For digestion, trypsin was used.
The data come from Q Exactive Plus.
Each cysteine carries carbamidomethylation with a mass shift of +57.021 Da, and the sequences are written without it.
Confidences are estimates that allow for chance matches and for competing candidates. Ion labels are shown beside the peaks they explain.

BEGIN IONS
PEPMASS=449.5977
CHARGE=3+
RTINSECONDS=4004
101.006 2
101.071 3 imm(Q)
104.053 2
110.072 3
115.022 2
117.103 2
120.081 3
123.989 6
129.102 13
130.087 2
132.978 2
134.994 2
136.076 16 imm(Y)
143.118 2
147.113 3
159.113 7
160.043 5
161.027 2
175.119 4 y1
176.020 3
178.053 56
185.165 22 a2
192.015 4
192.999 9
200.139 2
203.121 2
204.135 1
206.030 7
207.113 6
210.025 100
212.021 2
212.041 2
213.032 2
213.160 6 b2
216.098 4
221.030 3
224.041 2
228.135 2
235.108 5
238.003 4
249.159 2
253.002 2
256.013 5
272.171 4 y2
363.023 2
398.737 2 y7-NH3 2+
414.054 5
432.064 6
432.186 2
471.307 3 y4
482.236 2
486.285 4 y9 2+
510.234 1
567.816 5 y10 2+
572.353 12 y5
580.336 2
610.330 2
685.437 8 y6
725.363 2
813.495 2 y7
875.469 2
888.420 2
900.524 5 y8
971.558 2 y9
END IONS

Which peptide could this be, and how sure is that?
VIYASQITAKPR, very strong